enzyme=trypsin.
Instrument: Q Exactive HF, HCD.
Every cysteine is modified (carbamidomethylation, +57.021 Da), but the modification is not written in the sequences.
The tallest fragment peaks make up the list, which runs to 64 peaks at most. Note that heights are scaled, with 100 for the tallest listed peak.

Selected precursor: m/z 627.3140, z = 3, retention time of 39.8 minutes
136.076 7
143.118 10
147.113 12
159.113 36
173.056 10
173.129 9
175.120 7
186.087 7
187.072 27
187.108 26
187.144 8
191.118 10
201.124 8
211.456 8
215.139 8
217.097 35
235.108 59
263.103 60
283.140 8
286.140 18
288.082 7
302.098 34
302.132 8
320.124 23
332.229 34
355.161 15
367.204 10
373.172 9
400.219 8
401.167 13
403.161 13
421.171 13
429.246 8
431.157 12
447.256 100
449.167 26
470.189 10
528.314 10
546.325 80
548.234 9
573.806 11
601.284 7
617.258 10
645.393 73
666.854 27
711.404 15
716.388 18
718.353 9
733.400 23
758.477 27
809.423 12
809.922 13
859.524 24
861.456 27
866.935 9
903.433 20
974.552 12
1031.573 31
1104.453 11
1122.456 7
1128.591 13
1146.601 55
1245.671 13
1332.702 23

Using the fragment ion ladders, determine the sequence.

Precursor m/z = 627.3140, charge = 3+, neutral mass = 1878.920 Da.

Here is the y series, read from the C-terminus and starting from water plus a proton (19.018):
y1 147.113: +128.095 = K
y3 332.229: +185.116 = possibly G + K (order not shown)
y4 447.256: +115.027 = tentatively D
y5 546.325: +99.069 = V
y6 645.393: +99.068 = V
y7 758.477: +113.084 = L/I
y8 859.524: +101.047 = T
y9 974.552: +115.028 = tentatively D
y10 1031.573: +57.021 = G
y11 1146.601: +115.028 = D
y12 1245.671: +99.070 = V
y13 1332.702: +87.031 = S
Remaining mass between the last y ion and MH+: 547.23 = unidentified residues

The b ladder begins at 1.007 (a proton) and is read from the N-terminus:
b2 263.103: +262.096 = possibly D + F, or M + M (order not shown)
b3 320.124: +57.021 = G
b4 449.167: +129.043 = E
b5 548.234: +99.067 = V
b ion 1122.456: +574.222 = unidentified residues

These steps get as far as (262.096 Da)GEVSVDG(115.028 Da)TLVV(115.027 Da)(185.116 Da)K, leaving the gaps open. L = Leu or Ile.

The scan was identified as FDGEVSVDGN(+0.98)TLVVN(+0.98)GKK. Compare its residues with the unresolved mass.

262.096 Da is FD, whose residues add up to 262.095.
115.028 Da is N(+0.98), whose residues add up to 115.027.
115.027 Da is N(+0.98), whose residues add up to 115.027.
185.116 Da is GK, whose residues add up to 185.116.
The whole peptide comes to 1878.921 Da, against 1878.920 measured.

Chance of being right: 99%
Assigned peaks: 147.113 is y1, 159.113 is internal VS-28, 173.056 is internal DG, 187.072 is internal GE, 187.108 is internal VS, 187.144 is internal TL-28, 215.139 is internal TL, 235.108 is a2, 263.103 is b2, 286.140 is internal GEV, 288.082 is internal DGN(+0.98), 302.098 is internal DGE, 302.132 is internal SVD, 320.124 is b3, 332.229 is y3, 373.172 is internal GEVS, 400.219 is internal VN(+0.98)GK, 401.167 is internal DGEV, 421.171 is a4, 429.246 is y4-18, 431.157 is b4-18, 447.256 is y4, 449.167 is b4, 546.325 is y5, 548.234 is b5, 573.806 is y11^2, 617.258 is b6-18, 645.393 is y6, 666.854 is y13^2, 716.388 is y14^2, 758.477 is y7, 809.423 is y16^2, 809.922 is y16^2+i, 859.524 is y8, 866.935 is y17^2, 974.552 is y9, 1031.573 is y10, 1104.453 is b11-18, 1122.456 is b11, 1128.591 is y11-18, 1146.601 is y11, 1245.671 is y12, 1332.702 is y13